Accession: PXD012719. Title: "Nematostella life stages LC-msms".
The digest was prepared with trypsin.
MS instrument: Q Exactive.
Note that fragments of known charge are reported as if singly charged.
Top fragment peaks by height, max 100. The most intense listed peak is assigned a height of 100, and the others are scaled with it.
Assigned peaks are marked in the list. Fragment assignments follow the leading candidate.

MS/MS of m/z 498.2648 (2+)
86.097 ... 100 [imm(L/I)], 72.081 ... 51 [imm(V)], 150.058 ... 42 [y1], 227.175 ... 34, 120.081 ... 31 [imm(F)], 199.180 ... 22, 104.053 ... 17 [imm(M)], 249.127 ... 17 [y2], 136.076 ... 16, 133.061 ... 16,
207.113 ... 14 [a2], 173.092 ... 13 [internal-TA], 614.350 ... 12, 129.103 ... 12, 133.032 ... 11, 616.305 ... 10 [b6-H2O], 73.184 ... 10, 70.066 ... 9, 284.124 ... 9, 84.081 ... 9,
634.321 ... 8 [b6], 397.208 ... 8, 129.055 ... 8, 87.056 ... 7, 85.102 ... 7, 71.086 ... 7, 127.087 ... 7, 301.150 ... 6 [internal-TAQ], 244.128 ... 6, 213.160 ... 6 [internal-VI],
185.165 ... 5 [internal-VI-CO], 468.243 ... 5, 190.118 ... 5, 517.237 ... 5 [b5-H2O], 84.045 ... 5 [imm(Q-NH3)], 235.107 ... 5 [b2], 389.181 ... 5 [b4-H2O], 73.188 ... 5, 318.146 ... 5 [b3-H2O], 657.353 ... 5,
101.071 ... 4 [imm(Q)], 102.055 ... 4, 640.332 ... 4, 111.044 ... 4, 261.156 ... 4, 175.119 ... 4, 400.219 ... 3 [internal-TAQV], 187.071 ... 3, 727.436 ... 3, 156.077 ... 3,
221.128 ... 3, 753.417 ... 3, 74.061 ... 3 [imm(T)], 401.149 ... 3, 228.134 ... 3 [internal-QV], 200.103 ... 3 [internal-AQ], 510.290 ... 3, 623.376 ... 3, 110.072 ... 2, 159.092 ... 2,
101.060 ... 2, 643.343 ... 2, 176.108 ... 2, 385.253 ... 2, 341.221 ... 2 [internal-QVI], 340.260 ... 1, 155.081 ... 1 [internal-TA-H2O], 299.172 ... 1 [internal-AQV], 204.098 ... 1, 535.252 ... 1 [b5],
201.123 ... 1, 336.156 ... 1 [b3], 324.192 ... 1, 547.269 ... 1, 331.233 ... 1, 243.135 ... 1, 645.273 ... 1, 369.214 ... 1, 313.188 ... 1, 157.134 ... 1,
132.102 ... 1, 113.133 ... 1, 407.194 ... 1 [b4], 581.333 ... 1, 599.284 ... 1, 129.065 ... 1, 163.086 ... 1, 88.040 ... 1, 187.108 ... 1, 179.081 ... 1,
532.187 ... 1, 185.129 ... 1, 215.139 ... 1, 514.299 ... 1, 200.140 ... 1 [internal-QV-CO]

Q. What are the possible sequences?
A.
1. SFTAQVIVM (99%)

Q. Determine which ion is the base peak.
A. The ion observed at m/z 86.097 is imm(L/I). It represents the immonium ion of leucine or isoleucine.

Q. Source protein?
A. Elongation factor 1-alpha (NEMVEDRAFT_v1g247215, A7SSW8), residues 345 to 353; it is shared, with other genes numbering 1.

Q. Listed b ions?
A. b2, b3, b4, b5 and b6.

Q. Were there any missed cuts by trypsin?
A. Count: 0.